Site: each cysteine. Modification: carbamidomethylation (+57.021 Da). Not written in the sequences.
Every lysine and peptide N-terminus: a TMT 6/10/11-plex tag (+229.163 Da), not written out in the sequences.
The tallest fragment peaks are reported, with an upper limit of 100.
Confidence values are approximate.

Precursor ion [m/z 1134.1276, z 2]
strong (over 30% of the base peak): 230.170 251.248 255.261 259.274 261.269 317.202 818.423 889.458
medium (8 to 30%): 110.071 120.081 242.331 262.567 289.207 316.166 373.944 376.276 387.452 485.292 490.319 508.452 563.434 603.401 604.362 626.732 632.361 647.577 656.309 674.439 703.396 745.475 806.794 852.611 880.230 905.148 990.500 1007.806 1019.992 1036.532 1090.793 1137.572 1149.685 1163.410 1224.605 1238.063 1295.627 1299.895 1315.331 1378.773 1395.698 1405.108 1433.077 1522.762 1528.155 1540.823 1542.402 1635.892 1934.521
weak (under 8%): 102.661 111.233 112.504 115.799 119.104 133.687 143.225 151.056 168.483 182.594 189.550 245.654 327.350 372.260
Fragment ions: 230.170 = tag ion, 818.423 = b6+, 317.202 = b1+, 889.458 = b7+, 745.475 = y5+, 1295.627 = b11+, 490.319 = y2+, 674.439 = y4+, 603.401 = y3+, 1137.572 = b9+, 632.361 = b4+, 376.276 = y1+, 1522.762 = b13+, 1224.605 = b10+, 289.207 = a1+, 1378.773 = y11+, 1635.892 = y14+, 990.500 = b8+, 703.396 = b5+, 485.292 = b3+, 604.362 = a4+, 120.081 = immonium F, 316.166 = int PAF
Proposed sequence: SPAFADATFSAVQAALNK - near certain, 99%
Chemical formula: C97[13C]8H165N23[15N]2O30 | Theoretical neutral mass: 2266.2363 Da | Precursor error: +1.9 ppm | Backbone bonds with an ion: 15 of 17 | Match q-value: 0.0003 | Order taken from the database: P2-A3, V12-Q13

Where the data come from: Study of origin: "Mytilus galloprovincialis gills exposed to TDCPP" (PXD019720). Organism: Mytilus galloprovincialis. Experimental condition: run type: fraction series; material: gills; mixed conditions: control, solvent control (acetone) and TDCPP 10 µg/L at 7 and 28 days; extract: high pH reversed-phase peptide fraction; fraction: fraction 8. enzyme=trypsin. For these measurements the instrument was LTQ Orbitrap Elite.